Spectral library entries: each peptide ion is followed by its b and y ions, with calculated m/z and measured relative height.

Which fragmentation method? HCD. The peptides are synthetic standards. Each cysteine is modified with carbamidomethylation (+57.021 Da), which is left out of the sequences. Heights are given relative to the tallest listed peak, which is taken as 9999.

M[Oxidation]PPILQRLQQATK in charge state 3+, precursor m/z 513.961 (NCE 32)
147.11 <960> (y1),
245.10 <409> (b2),
248.16 <609> (y2),
319.20 <326> (y3),
342.15 <61> (b3),
422.75 <108> (y7++),
447.26 <215> (y4),
455.23 <61> (b4),
486.78 <368> (y8++),
543.32 <2038> (y9++),
547.31 <55> (b9++),
599.87 <1833> (y10++),
646.86 <136> (b11++),
648.39 <9999> (y11++),
688.40 <478> (y6),
696.92 <3020> (y12++),
844.50 <69> (y7),
972.56 <130> (y8),
1085.64 <285> (y9)

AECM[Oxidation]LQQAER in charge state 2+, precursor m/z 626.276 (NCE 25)
175.12 <1138> (y1),
201.09 <1279> (b2),
304.16 <1098> (y2),
361.12 <1367> (b3),
375.20 <2046> (y3),
446.22 <142> (y7++),
503.26 <2866> (y4),
508.15 <911> (b4),
526.24 <9999> (y8++),
590.76 <526> (y9++),
621.24 <1141> (b5),
631.32 <3608> (y5),
744.40 <2290> (y6),
749.30 <715> (b6),
877.35 <478> (b7),
891.44 <1617> (y7),
948.39 <292> (b8),
1051.47 <1621> (y8),
1077.43 <259> (b9)

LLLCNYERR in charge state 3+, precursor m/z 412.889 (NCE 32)
166.11 <294> (y2++),
175.12 <1813> (y1),
227.18 <898> (b2),
312.17 <180> (y4++),
331.22 <1039> (y2),
369.19 <565> (y5++),
449.20 <2632> (y6++),
505.75 <9999> (y7++),
562.29 <5278> (y8++),
623.33 <96> (y4),
737.37 <275> (y5),
897.40 <241> (y6)

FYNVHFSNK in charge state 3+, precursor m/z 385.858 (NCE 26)
147.11 <3283> (y1),
261.16 <1349> (y2),
311.14 <866> (b2),
316.66 <9999> (y5++),
331.16 <359> (b5++),
348.19 <3664> (y3),
366.20 <7997> (y6++),
423.22 <842> (y7++),
495.26 <9491> (y4),
504.75 <1931> (y8++),
632.32 <8764> (y5),
731.38 <3352> (y6)

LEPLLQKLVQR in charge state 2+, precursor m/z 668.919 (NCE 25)
175.12 <176> (y1),
243.13 <588> (b2),
303.18 <183> (y2),
340.19 <107> (b3),
402.25 <221> (y3),
442.79 <112> (y7++),
453.27 <146> (b4),
499.33 <48> (y8++),
515.33 <270> (y4),
547.86 <9999> (y9++),
566.35 <221> (b5),
612.38 <308> (y10++),
643.42 <326> (y5),
694.41 <124> (b6),
771.48 <547> (y6),
822.51 <36> (b7),
884.57 <393> (y7),
935.59 <93> (b8),
997.65 <90> (y8),
1034.66 <43> (b9),
1094.70 <817> (y9),
1162.72 <52> (b10)

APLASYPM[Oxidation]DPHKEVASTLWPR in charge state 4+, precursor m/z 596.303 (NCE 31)
169.10 <3899> (b2),
175.12 <1919> (y1),
229.63 <513> (y3++),
272.17 <5117> (y2),
282.18 <2810> (b3),
286.17 <607> (y4++),
336.70 <294> (y5++),
353.22 <1700> (b4),
380.21 <431> (y6++),
440.25 <814> (b5),
458.25 <9999> (y3),
474.26 <478> (y12+++),
518.25 <292> (b14+++),
571.34 <4711> (y4),
593.97 <1660> (y15+++),
603.31 <1251> (b6),
648.32 <611> (y16+++),
662.36 <1380> (y11++),
672.38 <2124> (y5),
701.01 <448> (y18+++),
710.89 <2040> (y12++),
727.34 <960> (b13++),
759.41 <3418> (y6),
776.88 <745> (b14++),
812.40 <1072> (b15++),
830.45 <1388> (y7),
841.92 <380> (y14++),
890.45 <3071> (y15++),
906.44 <444> (b17++),
929.52 <523> (y8),
962.43 <727> (b9),
971.98 <462> (y16++),
1015.49 <822> (y17++),
1051.01 <421> (y18++),
1058.56 <624> (y9)

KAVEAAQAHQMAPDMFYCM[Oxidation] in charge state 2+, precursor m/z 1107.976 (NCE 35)
166.05 <1990> (y1),
200.14 <332> (b2),
299.21 <646> (b3),
326.08 <9999> (y2),
428.25 <327> (b4),
453.74 <179> (b9++),
489.15 <2778> (y3),
499.29 <693> (b5),
517.77 <590> (b10++),
570.32 <558> (b6),
583.29 <646> (b11++),
618.81 <2165> (b12++),
636.22 <541> (y4),
698.38 <644> (b7),
724.85 <2048> (b14++),
769.42 <1114> (b8),
790.37 <1169> (b15++),
863.91 <978> (b16++),
906.48 <1760> (b9),
945.44 <300> (b17++),
979.34 <908> (y7),
1034.54 <1267> (b10),
1165.58 <1272> (b11),
1236.62 <2352> (b12),
1448.70 <221> (b14)

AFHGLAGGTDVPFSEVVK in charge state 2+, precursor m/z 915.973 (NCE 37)
147.11 <4492> (y1),
219.11 <260> (b2),
246.18 <3432> (y2),
345.25 <1859> (y3),
356.17 <8393> (b3),
413.19 <9906> (b4),
464.22 <940> (b10++),
474.29 <989> (y4),
526.28 <5419> (b5),
561.32 <2025> (y5),
562.28 <598> (b12++),
597.31 <3530> (b6),
635.81 <220> (b13++),
654.34 <1537> (b7),
708.39 <573> (y6),
711.36 <754> (b8),
805.45 <9999> (y7),
806.92 <701> (y16++),
812.40 <676> (b9),
904.51 <1847> (y8),
927.43 <6498> (b10),
1019.54 <370> (y9),
1026.50 <7909> (b11),
1120.59 <262> (y10),
1177.61 <667> (y11),
1234.63 <1535> (y12),
1270.62 <219> (b13),
1305.67 <1744> (y13),
1418.75 <513> (y14),
1475.77 <1129> (y15),
1486.70 <498> (b15)

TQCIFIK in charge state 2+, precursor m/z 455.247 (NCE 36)
147.11 <9999> (y1),
230.11 <4594> (b2),
260.20 <5556> (y2),
390.14 <1792> (b3),
407.27 <7026> (y3),
503.23 <586> (b4),
520.35 <2030> (y4),
680.38 <4426> (y5),
808.44 <345> (y6)

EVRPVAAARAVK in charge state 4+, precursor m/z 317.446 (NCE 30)
147.11 <6440> (y1),
246.18 <1020> (y2),
272.68 <1544> (y5++),
294.86 <333> (y9+++),
308.20 <7660> (y6++),
317.22 <3091> (y3),
343.72 <9999> (y7++),
346.89 <1306> (y10+++),
379.91 <578> (y11+++),
385.22 <2905> (b3),
393.25 <751> (y8++),
473.32 <1305> (y4),
544.36 <6313> (y5),
615.39 <6625> (y6),
686.43 <3042> (y7),
785.50 <365> (y8)